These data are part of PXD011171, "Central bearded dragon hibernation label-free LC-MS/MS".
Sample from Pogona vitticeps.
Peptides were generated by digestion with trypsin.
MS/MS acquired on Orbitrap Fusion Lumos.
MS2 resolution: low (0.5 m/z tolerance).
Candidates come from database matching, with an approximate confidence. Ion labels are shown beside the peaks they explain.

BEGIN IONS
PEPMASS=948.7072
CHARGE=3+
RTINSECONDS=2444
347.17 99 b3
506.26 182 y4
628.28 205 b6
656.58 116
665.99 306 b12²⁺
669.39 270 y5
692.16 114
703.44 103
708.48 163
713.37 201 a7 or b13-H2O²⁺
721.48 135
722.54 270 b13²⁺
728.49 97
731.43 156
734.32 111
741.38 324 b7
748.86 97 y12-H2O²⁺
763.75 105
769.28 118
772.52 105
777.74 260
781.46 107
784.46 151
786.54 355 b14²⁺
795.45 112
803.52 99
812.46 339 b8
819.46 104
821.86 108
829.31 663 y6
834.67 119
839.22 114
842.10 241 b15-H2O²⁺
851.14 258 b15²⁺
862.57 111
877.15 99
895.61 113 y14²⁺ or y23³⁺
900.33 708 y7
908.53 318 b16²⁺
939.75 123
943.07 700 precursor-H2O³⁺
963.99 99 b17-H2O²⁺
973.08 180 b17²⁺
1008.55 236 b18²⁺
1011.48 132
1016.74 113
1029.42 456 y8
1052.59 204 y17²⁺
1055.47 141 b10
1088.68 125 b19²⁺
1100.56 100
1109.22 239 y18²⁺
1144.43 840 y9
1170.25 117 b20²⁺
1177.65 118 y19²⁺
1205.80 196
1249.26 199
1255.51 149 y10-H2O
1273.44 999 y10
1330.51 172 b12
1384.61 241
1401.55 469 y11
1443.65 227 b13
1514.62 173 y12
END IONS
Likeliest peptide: C(+57.02)GESGHLAKDC(+57.02)DLQEDEAC(+57.02)YNC(+57.02)GR [near certain, 99%]
Matched intensity: 74%
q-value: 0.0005
Protein match: CCHC-type zinc finger nucleic acid binding protein (CNBP, A0A6J0UBS2)
Organism: Pogona vitticeps
Neutral mass: 2843.100 Da